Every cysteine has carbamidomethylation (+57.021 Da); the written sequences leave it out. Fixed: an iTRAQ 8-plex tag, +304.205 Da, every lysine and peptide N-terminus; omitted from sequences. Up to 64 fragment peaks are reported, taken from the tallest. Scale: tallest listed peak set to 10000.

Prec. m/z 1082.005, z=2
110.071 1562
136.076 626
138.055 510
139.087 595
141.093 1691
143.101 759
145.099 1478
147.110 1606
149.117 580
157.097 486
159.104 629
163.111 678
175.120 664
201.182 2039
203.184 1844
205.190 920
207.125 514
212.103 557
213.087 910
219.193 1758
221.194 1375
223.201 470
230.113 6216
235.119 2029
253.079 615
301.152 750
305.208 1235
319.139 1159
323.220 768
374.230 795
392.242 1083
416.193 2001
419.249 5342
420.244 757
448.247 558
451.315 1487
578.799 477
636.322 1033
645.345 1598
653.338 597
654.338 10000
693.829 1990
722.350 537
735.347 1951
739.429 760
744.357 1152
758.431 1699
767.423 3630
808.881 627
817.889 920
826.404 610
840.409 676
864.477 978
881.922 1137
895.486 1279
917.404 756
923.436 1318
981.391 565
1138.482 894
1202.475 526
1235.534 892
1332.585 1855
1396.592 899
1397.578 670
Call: SFDIPPPPM[Oxidation]DESNPHY
Est. probability: 0.55
Next best: SFDIPPP[Oxidation]PMDESNPHY (0.10); SFDIPPPP[Oxidation]MDESNPHY (0.10); none of these (0.25)
Neutral mass: 2161.995 Da
Fragment matches, taking the likeliest candidate: b3 = 654.338 | b4 = 767.423 | y3 = 416.193 | y12-CH4SO = 1332.585 | Imm-H = 110.071 | y2 = 319.139 | b1 = 392.242 | b3-H2O = 636.322 | b5 = 864.477 | y12 = 1396.592 | y10-CH4SO = 1138.482 | y11-CH4SO = 1235.534 | a4 = 739.429 | Imm-Y = 136.076 | y10 = 1202.475

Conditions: The sample was sourced from Penaeus vannamei. Conditions of this sample: material: hepatopancreas; treatment: white spot syndrome virus infection; time: 12 h post infection. Digested with trypsin. Instrument: Q Exactive HF.